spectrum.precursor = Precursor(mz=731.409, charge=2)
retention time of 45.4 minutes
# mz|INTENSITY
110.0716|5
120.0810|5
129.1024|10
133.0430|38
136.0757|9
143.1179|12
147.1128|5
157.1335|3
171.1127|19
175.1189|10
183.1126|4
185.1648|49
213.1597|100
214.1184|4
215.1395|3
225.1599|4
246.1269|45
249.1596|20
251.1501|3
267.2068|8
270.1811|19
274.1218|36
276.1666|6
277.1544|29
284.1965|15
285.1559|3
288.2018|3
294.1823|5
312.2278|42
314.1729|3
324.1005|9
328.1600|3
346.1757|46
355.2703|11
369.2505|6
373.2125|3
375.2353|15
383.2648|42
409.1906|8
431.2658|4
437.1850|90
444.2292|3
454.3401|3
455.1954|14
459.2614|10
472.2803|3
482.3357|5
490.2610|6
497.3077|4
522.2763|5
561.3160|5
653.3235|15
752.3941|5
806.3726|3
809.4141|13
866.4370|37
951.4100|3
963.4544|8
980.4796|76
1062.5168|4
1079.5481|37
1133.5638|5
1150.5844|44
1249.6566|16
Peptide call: VLVAVNGGVYDVTR
How sure: very strong, 99%
Lower-ranked matches: none
Elemental formula: C65H108N18O20 | Calculated mass: 1460.7987 Da | Matched intensity: 59% | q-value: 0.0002 | Protein: Cytochrome b5 heme-binding domain-containing protein (PSYICH_LOCUS7240, A0A9P0GAU6) | Residues: 88-101 | Observed mass: 1460.803 Da
Fragment annotation:
- b2, 213.1597
- y9, 980.4796
- a2, 185.1648
- y11, 1150.5844
- b3, 312.2278
- b4, 383.2648
- y8, 866.4370
- y10, 1079.5481
- int. VAV, 270.1811
- int. VA, 171.1127
- y12, 1249.6566
- y5, 653.3235
- y3, 375.2353
- int. LVA, 284.1965
- y7, 809.4141
- int. VA-CO, 143.1179
- a4, 355.2703
- y1, 175.1189
- Y immonium, 136.0757
- y9-NH3, 963.4544
- y4, 490.2610
- y2, 276.1666
- y6, 752.3941
- y11-NH3, 1133.5638
- b5, 482.3357
- int. VN, 214.1184
- y10-NH3, 1062.5168
- a5, 454.3401
- int. AVN, 285.1559
- int. VNGG, 328.1600

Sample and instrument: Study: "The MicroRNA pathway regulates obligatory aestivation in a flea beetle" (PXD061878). Sampled organism(s): Psylliodes chrysocephalus. The sample: material: whole body, adult females (pool of 4). Protease: trypsin. Instrument: Q Exactive (fragmentation by HCD).